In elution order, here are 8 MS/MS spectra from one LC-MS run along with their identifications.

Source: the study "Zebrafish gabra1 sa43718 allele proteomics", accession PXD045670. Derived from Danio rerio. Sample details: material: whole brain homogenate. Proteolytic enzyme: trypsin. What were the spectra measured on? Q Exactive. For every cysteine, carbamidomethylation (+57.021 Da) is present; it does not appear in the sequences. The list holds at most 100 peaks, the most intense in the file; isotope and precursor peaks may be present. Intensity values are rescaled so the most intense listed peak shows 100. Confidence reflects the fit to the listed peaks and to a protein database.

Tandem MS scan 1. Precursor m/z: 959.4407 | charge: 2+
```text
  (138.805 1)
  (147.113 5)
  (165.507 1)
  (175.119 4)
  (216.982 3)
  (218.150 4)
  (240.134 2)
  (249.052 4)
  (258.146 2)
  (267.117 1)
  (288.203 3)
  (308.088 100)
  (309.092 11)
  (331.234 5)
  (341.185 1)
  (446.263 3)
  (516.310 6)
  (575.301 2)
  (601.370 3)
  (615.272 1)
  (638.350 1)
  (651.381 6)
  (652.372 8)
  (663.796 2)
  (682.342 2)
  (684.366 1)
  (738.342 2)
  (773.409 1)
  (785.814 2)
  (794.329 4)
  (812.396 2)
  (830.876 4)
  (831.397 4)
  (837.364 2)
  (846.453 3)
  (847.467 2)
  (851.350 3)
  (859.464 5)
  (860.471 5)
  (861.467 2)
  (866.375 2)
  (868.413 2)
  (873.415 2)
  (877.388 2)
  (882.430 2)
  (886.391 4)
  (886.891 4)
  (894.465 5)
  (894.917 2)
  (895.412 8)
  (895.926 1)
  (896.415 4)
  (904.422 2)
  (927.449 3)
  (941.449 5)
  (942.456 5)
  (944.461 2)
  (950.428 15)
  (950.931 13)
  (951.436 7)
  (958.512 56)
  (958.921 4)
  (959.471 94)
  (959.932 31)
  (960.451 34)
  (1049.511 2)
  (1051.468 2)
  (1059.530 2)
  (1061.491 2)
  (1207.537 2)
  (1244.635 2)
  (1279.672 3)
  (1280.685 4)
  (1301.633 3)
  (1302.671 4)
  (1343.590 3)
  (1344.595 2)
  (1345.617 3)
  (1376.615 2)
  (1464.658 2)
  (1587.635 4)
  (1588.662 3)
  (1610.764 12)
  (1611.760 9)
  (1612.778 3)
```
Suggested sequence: EKGEESGRPEEDEDLAK
Confidence: 0.99
Assignments: y_1+ at 147.113 | y_2+ at 218.150 | y_3+ at 331.234 | y_4+ at 446.263 | y_5+ at 575.301 | y_12+ at 1345.617 | y_15++ at 830.876 | y_16++ at 894.917 | b_2+ at 258.146 | b_8+ at 873.415 | b_12+ at 1343.590 | b_14+ at 1587.635 | b_14++ at 794.329 | b_16++ at 886.391 | b_2-H2O+ at 240.134 | b_14-NH3++ at 785.814 | b_16-H2O++ at 877.388 | parent-H2O++ at 950.428 | b_16++ M+1 at 886.891 | parent-H2O++ M+1 at 950.931 | parent-H2O++ M+2 at 951.436 | b_12+ M+1 at 1344.595

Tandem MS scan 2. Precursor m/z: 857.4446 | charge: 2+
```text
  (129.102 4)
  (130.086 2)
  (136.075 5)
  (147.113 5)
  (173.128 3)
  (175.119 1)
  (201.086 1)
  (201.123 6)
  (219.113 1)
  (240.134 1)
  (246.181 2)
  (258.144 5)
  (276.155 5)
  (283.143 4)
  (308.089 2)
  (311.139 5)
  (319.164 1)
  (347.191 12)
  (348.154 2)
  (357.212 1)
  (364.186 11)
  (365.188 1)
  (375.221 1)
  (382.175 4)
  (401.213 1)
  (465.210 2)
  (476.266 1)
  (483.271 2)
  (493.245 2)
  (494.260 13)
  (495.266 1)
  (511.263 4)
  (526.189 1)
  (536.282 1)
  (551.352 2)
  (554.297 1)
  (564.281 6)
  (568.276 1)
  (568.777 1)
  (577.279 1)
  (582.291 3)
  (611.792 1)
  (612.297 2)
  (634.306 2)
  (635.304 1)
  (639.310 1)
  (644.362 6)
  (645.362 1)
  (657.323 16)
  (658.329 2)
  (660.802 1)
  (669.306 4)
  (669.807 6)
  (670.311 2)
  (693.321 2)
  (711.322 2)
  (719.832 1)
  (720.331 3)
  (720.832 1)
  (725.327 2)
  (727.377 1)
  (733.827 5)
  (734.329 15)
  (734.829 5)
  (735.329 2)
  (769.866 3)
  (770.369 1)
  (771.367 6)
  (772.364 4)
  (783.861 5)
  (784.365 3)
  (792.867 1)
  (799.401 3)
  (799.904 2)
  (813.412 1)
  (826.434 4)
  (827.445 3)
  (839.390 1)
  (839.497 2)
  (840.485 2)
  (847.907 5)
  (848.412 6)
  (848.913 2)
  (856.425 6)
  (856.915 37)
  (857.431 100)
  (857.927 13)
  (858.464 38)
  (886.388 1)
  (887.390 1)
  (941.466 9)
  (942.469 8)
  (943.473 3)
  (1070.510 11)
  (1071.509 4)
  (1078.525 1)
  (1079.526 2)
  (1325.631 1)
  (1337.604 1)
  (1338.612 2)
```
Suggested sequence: LAREETAPSDPASIEK
Confidence: 0.90
Assignments: y_1+ at 147.113 | y_2+ at 276.155 | y_4+ at 476.266 | y_6+ at 644.362 | b_10+ at 1070.510 | b_13+ at 1325.631 | y_1-H2O+ at 129.102 | y_1-NH3+ at 130.086 | y_2-H2O+ at 258.144 | b_5-NH3+ at 582.291 | parent++ at 857.431 | y_6+ M+1 at 645.362 | parent++ M+1 at 857.927 | b_10+ M+1 at 1071.509

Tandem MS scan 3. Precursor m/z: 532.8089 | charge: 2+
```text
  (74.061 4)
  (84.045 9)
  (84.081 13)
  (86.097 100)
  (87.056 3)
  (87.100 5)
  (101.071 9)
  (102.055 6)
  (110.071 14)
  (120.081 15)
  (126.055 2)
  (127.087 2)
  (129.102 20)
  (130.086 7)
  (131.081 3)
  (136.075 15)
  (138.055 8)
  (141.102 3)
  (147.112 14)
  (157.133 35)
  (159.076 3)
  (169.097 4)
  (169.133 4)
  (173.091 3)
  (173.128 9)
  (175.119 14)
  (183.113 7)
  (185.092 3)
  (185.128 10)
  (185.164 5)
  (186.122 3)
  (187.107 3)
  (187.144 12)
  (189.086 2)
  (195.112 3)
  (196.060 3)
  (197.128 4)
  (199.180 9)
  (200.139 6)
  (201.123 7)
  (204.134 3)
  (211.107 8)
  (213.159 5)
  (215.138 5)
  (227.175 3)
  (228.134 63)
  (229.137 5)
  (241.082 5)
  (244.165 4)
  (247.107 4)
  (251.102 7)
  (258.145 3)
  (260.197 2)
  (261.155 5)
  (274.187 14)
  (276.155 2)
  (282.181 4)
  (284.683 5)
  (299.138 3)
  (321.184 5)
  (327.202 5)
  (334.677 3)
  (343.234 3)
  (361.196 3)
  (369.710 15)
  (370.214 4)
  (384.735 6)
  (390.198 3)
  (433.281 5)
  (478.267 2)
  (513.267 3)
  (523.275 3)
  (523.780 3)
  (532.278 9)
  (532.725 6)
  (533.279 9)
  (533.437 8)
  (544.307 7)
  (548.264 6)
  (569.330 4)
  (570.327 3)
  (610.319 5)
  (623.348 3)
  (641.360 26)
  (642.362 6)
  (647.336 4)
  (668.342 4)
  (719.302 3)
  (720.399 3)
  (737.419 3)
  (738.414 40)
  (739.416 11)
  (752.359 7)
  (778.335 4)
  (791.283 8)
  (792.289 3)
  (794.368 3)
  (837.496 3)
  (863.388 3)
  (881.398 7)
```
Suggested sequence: INVPPPSVNK
Confidence: 0.99
Assignments: y_1+ at 147.112 | y_2+ at 261.155 | y_5+ at 544.307 | y_6+ at 641.360 | y_6++ at 321.184 | y_7+ at 738.414 | y_7++ at 369.710 | b_2+ at 228.134 | b_3+ at 327.202 | y_1-H2O+ at 129.102 | y_1-NH3+ at 130.086 | y_6-H2O+ at 623.348 | y_7-H2O+ at 720.399 | y_7-NH3++ at 361.196 | b_2-NH3+ at 211.107 | a_2+ at 200.139 | SV-H2O internal at 169.097 | VP-CO internal at 169.133 | PS internal at 185.092 | SV internal at 187.107 | PP internal at 195.112 | VP internal at 197.128 | PPPSV internal at 478.267 | immonium K-NH3 at 84.081 | immonium L/I at 86.097 | immonium N at 87.056 | immonium L/I M+1 at 87.100 | b_2+ M+1 at 229.137 | y_7++ M+1 at 370.214 | y_6+ M+1 at 642.362 | y_7+ M+1 at 739.416

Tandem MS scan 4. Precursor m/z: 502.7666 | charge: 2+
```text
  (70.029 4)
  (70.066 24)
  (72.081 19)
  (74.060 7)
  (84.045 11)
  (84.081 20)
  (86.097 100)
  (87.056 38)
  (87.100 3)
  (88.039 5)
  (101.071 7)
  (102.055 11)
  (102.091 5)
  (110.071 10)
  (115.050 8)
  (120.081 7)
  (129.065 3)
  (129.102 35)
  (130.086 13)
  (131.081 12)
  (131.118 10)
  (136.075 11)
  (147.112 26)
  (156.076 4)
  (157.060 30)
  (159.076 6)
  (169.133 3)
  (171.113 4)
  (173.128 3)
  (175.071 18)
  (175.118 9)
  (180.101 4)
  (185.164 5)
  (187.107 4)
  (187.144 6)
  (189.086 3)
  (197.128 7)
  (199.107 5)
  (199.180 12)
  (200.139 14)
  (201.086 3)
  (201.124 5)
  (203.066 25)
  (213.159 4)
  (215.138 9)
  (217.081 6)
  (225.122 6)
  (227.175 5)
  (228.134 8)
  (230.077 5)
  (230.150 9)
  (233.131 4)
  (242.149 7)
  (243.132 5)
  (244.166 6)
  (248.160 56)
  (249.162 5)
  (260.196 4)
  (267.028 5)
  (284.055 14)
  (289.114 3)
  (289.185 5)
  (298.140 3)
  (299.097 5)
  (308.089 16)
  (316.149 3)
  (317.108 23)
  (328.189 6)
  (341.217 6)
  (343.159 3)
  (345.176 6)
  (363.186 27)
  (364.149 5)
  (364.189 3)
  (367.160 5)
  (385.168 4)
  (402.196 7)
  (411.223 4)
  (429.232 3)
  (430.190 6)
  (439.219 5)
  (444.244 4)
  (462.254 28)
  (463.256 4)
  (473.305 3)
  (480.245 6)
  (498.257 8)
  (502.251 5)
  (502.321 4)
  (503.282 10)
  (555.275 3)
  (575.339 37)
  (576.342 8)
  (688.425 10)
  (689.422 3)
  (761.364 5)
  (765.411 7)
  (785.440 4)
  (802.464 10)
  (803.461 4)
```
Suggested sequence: SDNLLVDTK
Confidence: 0.99
Assignments: y_1+ at 147.112 | y_2+ at 248.160 | y_3+ at 363.186 | y_4+ at 462.254 | y_5+ at 575.339 | y_6+ at 688.425 | y_7+ at 802.464 | b_2+ at 203.066 | b_3+ at 317.108 | b_4+ at 430.190 | y_1-H2O+ at 129.102 | y_1-NH3+ at 130.086 | y_2-H2O+ at 230.150 | y_3-H2O+ at 345.176 | y_4-H2O+ at 444.244 | y_7-NH3+ at 785.440 | b_3-H2O+ at 299.097 | a_2+ at 175.071 | a_3+ at 289.114 | a_4+ at 402.196 | LV-CO internal at 185.164 | DT-CO internal at 189.086 | LL-CO internal at 199.180 | NL-CO internal at 200.139 | LV internal at 213.159 | DT internal at 217.081 | LL internal at 227.175 | NL internal at 228.134 | DN internal at 230.077 | VDT-H2O internal at 298.140 | VDT internal at 316.149 | NLL internal at 341.217 | DNL internal at 343.159 | LVDT internal at 429.232 | immonium V at 72.081 | immonium T at 74.060 | immonium K-NH3 at 84.081 | immonium L/I at 86.097 | immonium N at 87.056 | immonium D at 88.039 | immonium L/I M+1 at 87.100 | y_2+ M+1 at 249.162 | y_3+ M+1 at 364.189 | y_4+ M+1 at 463.256 | y_5+ M+1 at 576.342 | y_7+ M+1 at 803.461

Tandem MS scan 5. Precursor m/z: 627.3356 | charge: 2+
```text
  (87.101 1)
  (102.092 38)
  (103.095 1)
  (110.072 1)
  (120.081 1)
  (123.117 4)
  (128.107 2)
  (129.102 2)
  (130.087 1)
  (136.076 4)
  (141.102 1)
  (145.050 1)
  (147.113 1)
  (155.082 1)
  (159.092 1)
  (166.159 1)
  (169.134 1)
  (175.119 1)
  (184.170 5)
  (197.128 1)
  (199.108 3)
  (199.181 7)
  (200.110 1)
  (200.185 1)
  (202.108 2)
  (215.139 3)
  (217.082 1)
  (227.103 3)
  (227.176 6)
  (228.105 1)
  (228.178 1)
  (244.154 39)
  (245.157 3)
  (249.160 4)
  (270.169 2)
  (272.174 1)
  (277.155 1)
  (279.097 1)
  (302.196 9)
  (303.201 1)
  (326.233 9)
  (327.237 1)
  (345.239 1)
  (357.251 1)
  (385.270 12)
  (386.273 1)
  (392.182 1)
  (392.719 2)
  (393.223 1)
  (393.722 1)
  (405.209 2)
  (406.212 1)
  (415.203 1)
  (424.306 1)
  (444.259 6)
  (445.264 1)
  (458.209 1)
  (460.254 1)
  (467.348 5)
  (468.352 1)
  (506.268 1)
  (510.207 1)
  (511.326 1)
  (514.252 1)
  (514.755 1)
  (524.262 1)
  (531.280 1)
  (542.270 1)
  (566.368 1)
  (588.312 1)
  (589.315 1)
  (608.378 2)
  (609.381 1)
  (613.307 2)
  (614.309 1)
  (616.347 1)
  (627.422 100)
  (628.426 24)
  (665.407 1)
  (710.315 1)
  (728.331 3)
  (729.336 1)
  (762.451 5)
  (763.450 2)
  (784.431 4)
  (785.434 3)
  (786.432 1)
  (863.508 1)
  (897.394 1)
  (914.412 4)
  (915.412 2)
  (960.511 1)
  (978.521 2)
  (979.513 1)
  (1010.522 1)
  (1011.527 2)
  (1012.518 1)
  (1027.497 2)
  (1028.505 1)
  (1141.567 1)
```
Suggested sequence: LLIWDAHSGNK
Confidence: 0.99
Assignments: y_1+ at 147.113 | y_4+ at 405.209 | y_5+ at 542.270 | y_6+ at 613.307 | y_7+ at 728.331 | y_8+ at 914.412 | y_9+ at 1027.497 | y_9++ at 514.252 | b_2+ at 227.176 | y_1-H2O+ at 129.102 | y_1-NH3+ at 130.087 | y_5-H2O+ at 524.262 | y_8-NH3+ at 897.394 | a_2+ at 199.181 | immonium H at 110.072 | immonium W at 159.092 | a_2+ M+1 at 200.185 | b_2+ M+1 at 228.178 | y_4+ M+1 at 406.212 | y_9++ M+1 at 514.755 | y_6+ M+1 at 614.309 | y_7+ M+1 at 729.336 | y_8+ M+1 at 915.412 | y_9+ M+1 at 1028.505
Looks chimeric with: IYDTPGPPGPIK (2+), giving b_2+ at 277.155 | y_3+ at 357.251 | b_3+ at 392.182 | y_5+ at 511.326 | y_6+ at 608.378 | y_8+ at 762.451 | y_10+ at 978.521

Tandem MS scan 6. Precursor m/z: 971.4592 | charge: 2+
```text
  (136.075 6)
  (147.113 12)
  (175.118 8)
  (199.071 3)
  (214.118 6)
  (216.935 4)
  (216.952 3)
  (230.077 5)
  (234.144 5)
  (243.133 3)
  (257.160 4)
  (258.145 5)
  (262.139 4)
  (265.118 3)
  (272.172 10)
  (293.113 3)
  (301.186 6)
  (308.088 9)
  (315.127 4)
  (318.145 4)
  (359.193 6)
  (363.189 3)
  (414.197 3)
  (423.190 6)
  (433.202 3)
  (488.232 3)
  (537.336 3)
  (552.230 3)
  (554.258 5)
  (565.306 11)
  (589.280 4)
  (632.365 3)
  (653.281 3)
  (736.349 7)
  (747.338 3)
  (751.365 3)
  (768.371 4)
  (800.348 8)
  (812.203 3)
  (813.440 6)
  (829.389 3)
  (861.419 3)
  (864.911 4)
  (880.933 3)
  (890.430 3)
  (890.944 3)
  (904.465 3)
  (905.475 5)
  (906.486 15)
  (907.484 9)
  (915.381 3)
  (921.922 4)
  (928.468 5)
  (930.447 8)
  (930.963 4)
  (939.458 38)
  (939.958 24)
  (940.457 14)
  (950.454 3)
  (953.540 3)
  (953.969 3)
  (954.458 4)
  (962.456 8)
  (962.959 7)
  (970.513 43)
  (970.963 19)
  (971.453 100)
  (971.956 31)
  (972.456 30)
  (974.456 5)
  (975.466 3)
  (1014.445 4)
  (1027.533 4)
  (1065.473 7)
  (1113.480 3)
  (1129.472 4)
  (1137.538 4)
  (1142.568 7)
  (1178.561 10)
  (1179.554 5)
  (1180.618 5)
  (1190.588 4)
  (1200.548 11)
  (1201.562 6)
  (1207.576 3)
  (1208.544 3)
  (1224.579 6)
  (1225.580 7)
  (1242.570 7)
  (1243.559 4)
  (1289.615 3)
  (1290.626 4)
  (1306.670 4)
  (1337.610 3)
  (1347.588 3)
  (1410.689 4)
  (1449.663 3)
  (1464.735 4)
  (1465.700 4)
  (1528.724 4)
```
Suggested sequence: VGGAEGTKLDVDFTEM[Oxidation]EK
Confidence: 0.99
Assignments: y_1+ at 147.113 | y_3+ at 423.190 | y_4+ at 552.230 | y_5+ at 653.281 | y_6+ at 800.348 | y_7+ at 915.381 | y_8+ at 1014.445 | y_9+ at 1129.472 | y_10+ at 1242.570 | y_12++ at 736.349 | y_13+ at 1528.724 | y_14++ at 829.389 | y_15++ at 864.911 | y_17++ at 921.922 | b_3+ at 214.118 | b_5+ at 414.197 | b_9+ at 813.440 | b_10+ at 928.468 | b_11+ at 1027.533 | b_12+ at 1142.568 | b_13+ at 1289.615 | y_2-H2O+ at 258.145 | y_3-CH4SO+ at 359.193 | y_4-CH4SO+ at 488.232 | y_5-CH4SO+ at 589.280 | y_9-CH4SO+ at 1065.473 | y_10-CH4SO+ at 1178.561 | b_7-H2O+ at 554.258 | b_15-H2O++ at 751.365 | parent-CH4SO++ at 939.458 | parent-H2O++ at 962.456 | parent++ at 971.453 | GGAE internal at 315.127 | parent-CH4SO++ M+1 at 939.958 | parent-CH4SO++ M+2 at 940.457 | parent-H2O++ M+1 at 962.959 | parent++ M+1 at 971.956 | parent++ M+2 at 972.456 | y_10-CH4SO+ M+1 at 1179.554 | b_13+ M+1 at 1290.626

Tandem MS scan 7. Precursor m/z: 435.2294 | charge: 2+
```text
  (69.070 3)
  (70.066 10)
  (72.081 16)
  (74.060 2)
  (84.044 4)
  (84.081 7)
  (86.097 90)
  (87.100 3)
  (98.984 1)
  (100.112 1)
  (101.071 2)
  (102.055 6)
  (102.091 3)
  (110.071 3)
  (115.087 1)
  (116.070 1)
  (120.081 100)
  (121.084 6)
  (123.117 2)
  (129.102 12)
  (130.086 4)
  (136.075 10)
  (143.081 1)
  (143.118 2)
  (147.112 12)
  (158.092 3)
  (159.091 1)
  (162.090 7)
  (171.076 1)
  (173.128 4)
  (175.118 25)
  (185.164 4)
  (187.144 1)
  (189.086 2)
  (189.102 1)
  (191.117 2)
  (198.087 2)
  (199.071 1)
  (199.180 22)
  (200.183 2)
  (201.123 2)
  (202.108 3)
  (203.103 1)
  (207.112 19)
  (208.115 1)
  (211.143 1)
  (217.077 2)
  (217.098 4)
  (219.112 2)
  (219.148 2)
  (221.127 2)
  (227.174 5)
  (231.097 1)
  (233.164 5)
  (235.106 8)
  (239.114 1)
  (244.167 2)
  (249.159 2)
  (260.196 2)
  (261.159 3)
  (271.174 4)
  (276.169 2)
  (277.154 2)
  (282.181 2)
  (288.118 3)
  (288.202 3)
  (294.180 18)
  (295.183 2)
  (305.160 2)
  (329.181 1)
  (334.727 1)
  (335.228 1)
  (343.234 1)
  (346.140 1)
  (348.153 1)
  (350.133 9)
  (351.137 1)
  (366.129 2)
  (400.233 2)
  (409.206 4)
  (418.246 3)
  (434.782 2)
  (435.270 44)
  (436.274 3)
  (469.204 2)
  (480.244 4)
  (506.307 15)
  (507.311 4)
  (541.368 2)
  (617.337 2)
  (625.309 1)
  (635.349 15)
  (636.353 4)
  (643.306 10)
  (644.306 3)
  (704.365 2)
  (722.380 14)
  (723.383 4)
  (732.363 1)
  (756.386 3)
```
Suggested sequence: FSEAFLR
Confidence: 0.95
Assignments: y_1+ at 175.118 | y_2+ at 288.202 | y_4+ at 506.307 | y_5+ at 635.349 | y_6+ at 722.380 | b_2+ at 235.106 | y_1-NH3+ at 158.092 | y_2-NH3+ at 271.174 | y_3-NH3+ at 418.246 | y_5-H2O+ at 617.337 | y_6-H2O+ at 704.365 | b_2-H2O+ at 217.098 | b_3-H2O+ at 346.140 | a_2+ at 207.112 | AF-CO internal at 191.117 | AF internal at 219.112 | FL-CO internal at 233.164 | FL internal at 261.159 | SEA internal at 288.118 | EAF internal at 348.153 | immonium E-H2O at 84.044 | immonium L/I at 86.097 | immonium E at 102.055 | immonium F at 120.081 | immonium L/I M+1 at 87.100 | immonium F M+1 at 121.084 | a_2+ M+1 at 208.115 | y_4+ M+1 at 507.311 | y_5+ M+1 at 636.353 | y_6+ M+1 at 723.383
Looks chimeric with: ILYADFK (2+), giving y_1+ at 147.112 | b_2+ at 227.174 | y_2+ at 294.180 | y_3+ at 409.206 | y_4+ at 480.244 | y_5+ at 643.306 | y_6+ at 756.386

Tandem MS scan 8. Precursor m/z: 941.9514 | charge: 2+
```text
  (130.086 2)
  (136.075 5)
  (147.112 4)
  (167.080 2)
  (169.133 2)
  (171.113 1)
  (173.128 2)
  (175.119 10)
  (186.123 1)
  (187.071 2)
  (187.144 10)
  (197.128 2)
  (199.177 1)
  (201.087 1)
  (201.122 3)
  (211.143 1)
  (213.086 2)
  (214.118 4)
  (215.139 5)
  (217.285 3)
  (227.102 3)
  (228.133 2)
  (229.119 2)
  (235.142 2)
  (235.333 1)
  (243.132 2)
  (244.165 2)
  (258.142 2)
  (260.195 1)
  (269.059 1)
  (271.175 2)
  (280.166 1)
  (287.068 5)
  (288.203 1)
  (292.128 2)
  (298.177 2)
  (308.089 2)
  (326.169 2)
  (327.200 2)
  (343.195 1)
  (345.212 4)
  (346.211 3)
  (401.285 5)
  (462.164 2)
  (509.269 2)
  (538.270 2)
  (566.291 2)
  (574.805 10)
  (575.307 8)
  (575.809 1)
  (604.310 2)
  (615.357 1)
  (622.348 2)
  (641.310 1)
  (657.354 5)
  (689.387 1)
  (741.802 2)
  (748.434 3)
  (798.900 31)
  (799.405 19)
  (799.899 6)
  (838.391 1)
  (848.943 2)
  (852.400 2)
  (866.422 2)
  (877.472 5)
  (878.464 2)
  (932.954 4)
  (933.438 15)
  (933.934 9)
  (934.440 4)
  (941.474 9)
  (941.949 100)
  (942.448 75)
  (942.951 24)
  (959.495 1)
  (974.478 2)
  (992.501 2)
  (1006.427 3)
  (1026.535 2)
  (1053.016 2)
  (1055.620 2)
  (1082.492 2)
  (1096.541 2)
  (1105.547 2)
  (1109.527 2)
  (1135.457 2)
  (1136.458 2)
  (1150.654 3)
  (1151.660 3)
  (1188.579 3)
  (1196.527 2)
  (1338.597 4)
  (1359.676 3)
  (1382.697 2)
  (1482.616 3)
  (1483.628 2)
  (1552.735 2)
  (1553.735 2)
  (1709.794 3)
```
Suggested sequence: NGDGYIDRDEFAEIIR
Confidence: 0.99
Assignments: y_1+ at 175.119 | y_2+ at 288.203 | y_3+ at 401.285 | y_6+ at 748.434 | y_7+ at 877.472 | y_8+ at 992.501 | y_9++ at 574.805 | y_13++ at 798.900 | b_9+ at 1006.427 | b_10+ at 1135.457 | b_13+ at 1482.616 | b_13++ at 741.802 | y_2-NH3+ at 271.175 | y_8-H2O+ at 974.478 | y_9-NH3++ at 566.291 | y_11-NH3+ at 1359.676 | parent-H2O++ at 932.954 | parent-NH3++ at 933.438 | parent++ at 941.949 | AE internal at 201.087 | ID-CO internal at 201.122 | EI-CO internal at 215.139 | ID internal at 229.119 | EI internal at 243.132 | immonium Y at 136.075 | y_9++ M+1 at 575.307 | y_9++ M+2 at 575.809 | y_13++ M+1 at 799.405 | parent-NH3++ M+1 at 933.934 | parent-NH3++ M+2 at 934.440 | parent++ M+1 at 942.448 | parent++ M+2 at 942.951 | b_10+ M+1 at 1136.458 | b_13+ M+1 at 1483.628